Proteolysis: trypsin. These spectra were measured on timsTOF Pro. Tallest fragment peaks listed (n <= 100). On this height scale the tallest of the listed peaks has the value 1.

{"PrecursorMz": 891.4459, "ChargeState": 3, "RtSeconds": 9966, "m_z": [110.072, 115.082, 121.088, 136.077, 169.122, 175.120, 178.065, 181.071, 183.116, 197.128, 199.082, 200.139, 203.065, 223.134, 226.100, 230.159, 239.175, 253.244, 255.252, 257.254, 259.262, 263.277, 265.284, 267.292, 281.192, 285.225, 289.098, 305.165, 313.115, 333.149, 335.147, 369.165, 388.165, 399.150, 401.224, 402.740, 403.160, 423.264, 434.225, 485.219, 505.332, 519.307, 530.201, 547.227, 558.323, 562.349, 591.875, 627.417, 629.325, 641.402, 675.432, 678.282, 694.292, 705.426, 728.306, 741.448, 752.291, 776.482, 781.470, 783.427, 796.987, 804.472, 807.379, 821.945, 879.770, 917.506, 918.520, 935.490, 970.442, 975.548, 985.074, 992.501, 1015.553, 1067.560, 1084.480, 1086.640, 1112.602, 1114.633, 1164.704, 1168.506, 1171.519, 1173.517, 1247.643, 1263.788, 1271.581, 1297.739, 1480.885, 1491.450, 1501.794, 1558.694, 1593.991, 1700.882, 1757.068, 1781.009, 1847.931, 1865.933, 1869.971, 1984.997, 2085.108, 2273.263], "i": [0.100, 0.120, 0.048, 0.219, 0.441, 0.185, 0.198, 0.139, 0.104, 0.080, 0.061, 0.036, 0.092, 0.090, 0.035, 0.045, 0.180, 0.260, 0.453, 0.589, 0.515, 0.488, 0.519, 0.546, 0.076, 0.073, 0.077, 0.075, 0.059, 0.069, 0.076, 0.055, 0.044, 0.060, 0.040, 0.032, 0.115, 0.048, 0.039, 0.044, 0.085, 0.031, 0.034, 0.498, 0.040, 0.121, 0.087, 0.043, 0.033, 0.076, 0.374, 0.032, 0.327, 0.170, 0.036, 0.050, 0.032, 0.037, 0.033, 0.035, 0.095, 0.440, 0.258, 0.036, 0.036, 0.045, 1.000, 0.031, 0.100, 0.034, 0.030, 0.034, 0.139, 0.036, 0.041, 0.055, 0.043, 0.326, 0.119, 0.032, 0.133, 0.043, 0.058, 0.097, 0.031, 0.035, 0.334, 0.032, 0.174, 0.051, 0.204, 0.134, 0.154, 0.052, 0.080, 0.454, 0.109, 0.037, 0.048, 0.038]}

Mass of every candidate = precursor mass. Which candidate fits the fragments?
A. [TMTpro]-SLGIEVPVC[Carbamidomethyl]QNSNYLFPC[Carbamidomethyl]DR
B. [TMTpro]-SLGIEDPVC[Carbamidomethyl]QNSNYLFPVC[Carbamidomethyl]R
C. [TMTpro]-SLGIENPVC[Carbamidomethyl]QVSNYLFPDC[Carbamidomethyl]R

Answer: C, [TMTpro]-SLGIENPVC[Carbamidomethyl]QVSNYLFPDC[Carbamidomethyl]R. b and y ion matches: 13 for A, 8 for B and 17 for C.

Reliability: confident
Assigned peaks: 175.120 is y1; 335.147 is y2; 547.227 is y4; 694.292 is y5; 807.379 is y6; 970.442 is y7; 1084.480 is y8; 1171.519 is y9; 1558.694 is y12; 505.332 is b2; 562.349 is b3; 675.432 is b4; 804.472 is b5; 918.520 is b6; 1114.633 is b8; 1501.794 is b11; 1865.933 is b14; 530.201 is y4-17; 1847.931 is b14-18; 776.482 is a5; 1086.640 is a8; 388.165 is int. VC[Carbamidomethyl]Q; 485.219 is int. PVC[Carbamidomethyl]Q; 136.077 is immonium Y